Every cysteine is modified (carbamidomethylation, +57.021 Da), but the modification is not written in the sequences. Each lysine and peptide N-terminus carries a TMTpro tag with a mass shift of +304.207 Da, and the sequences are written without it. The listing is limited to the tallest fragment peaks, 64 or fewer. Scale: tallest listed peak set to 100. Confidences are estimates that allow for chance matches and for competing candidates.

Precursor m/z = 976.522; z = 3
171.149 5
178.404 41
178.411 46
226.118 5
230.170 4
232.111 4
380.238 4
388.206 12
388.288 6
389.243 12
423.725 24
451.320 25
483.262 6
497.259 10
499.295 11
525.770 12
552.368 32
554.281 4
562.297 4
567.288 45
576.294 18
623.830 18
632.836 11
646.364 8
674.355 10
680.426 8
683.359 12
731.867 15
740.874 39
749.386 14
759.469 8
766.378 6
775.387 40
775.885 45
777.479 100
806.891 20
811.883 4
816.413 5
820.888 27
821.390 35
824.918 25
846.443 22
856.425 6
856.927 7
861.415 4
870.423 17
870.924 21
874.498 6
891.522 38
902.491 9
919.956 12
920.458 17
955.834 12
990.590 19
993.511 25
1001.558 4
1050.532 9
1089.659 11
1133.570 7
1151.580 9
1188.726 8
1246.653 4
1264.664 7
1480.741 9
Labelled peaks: 451.320 [y1 +K], 552.368 [y2 +T], 680.426 [y3 +Q], 777.479 [y4 +P], 389.243 [y4 2+], 891.522 [y5 +N], 990.590 [y6 +V], 1089.659 [y7 +V], 1188.726 [y8 +V], 499.295 [b2 +GH], 646.364 [b3 +F], 388.206 [b4 2+ +E], 846.443 [b5 +A], 423.725 [b5 2+], 993.511 [b6 +F], 497.259 [b6 2+], 1050.532 [b7 +G], 525.770 [b7 2+], 1151.580 [b8 +T], 576.294 [b8 2+], 1264.664 [b9 +L], 632.836 [b9 2+], 683.359 [b10 2+ +T], 1480.741 [b11 +D], 740.874 [b11 2+], 820.888 [b12 2+ +C], 870.423 [b13 2+ +V], 919.956 [b14 2+ +V], 759.469 [y4-H2O], 380.238 [y4-H2O 2+], 874.498 [y5-NH3], 1133.570 [b8-H2O], 567.288 [b8-H2O 2+], 1246.653 [b9-H2O], 623.830 [b9-H2O 2+], 674.355 [b10-H2O 2+], 731.867 [b11-H2O 2+], 811.883 [b12-H2O 2+], 861.415 [b13-H2O 2+], 226.118 [int. PQ], 821.390 [b12 2+ iso1], 870.924 [b13 2+ iso1], 920.458 [b14 2+ iso1]
Putative peptide: GHFEAFGTLTDCVVVVNPQTK (confidence 99%)
Molecular formula: C119[13C]14H209N29[15N]4O38S | Calculated mass: 2926.5508 Da | Share of listed intensity explained: 71% | Cleavages seen: 19 of 20 | From protein: Heterogeneous nuclear ribonucleoprotein A0 (HNRNPA0, Q13151) | Position in protein: 25-45 | Protein's organism: Homo sapiens | Measured neutral mass: 2926.544 Da | Residues the ladder does not order: G1-H2

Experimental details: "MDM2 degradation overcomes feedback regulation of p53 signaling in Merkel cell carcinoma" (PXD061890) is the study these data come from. The sample was taken from Homo sapiens. Proteolysis: trypsin. Mass spectrometer: Orbitrap Fusion Lumos. Fragmentation method: HCD.